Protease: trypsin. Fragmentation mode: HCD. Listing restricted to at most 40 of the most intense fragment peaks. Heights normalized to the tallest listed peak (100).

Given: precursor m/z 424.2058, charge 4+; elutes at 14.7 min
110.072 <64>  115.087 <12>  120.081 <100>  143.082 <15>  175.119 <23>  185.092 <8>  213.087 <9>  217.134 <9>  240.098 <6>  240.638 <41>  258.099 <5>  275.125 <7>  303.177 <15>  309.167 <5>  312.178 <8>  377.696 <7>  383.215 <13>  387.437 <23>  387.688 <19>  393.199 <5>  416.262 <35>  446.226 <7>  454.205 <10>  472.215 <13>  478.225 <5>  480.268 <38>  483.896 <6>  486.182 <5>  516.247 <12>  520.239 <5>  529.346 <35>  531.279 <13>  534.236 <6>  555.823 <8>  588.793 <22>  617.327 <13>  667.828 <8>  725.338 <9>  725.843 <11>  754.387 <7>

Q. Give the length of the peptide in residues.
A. 15 amino acid residues.

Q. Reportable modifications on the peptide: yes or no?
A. Yep: deamidation on N6.

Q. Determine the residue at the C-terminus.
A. R, arginine.

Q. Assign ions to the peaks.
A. [(175.119, "y1+"), (312.178, "y2+"), (383.215, "y3+"), (480.268, "y4+"), (240.638, "y4++"), (617.327, "y5+"), (309.167, "y5++"), (754.387, "y6+"), (377.696, "y6++"), (446.226, "y7++"), (531.279, "y9++"), (588.793, "y10++"), (667.828, "y12++"), (725.338, "y13++"), (483.896, "y13+++"), (516.247, "y14+++"), (387.437, "y14++++"), (217.134, "a2+"), (185.092, "internal PD-CO"), (213.087, "internal PD"), (275.125, "internal HH"), (486.182, "internal PDGTN[+0.9840]"), (110.072, "immonium H"), (120.081, "immonium F"), (387.688, "y14++++ M+1"), (725.843, "y13++ M+1")]

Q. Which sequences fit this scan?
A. FPDGTN[+0.9840]GLHHHPAHR
Probability: 0.99